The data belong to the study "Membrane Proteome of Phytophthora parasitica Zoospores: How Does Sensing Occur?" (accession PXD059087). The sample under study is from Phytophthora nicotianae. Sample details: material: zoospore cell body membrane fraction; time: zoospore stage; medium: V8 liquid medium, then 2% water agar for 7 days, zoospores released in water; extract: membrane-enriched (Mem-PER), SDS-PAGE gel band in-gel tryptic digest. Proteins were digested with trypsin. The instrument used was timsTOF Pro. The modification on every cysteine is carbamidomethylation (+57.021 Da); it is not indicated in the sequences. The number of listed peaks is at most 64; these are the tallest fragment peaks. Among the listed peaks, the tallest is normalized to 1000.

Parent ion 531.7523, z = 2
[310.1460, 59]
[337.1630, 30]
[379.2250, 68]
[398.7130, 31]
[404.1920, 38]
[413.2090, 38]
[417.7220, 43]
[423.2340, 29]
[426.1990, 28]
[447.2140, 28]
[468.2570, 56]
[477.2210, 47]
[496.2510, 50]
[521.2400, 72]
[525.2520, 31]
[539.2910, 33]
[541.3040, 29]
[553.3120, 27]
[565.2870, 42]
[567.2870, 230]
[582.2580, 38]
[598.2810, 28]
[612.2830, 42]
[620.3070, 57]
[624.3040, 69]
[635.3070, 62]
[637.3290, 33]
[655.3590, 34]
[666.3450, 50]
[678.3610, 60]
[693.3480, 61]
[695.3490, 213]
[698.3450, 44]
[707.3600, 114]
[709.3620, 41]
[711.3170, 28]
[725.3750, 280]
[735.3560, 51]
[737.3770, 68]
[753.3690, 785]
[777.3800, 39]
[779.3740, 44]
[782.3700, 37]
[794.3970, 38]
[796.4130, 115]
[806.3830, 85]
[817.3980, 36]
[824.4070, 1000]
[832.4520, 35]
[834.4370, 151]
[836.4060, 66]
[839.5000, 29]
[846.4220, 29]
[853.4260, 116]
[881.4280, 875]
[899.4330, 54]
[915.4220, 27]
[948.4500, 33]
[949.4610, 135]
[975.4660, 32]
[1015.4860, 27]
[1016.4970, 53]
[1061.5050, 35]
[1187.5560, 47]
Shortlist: {"STGHLAWAGY": "99%"}
Modified residues: none | Chemical formula: C49H67N13O14 | Theoretical neutral mass: 1061.4930 Da | Explained intensity: 58% | Cleavages seen: 7 of 9 | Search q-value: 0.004 | Precursor neutral mass: 1061.490 Da | Cleavage: one end was not made by the enzyme | Order taken from the database: T2-G3, H4-L5
Assigned peaks:
817.40: y7+
975.47: y9+
496.25: b5+
567.29: b6+
753.37: b7+
824.41: b8+
881.43: b9+
735.36: b7-H2O+
468.26: a5+
539.29: a6+
725.38: a7+
796.41: a8+
853.43: a9+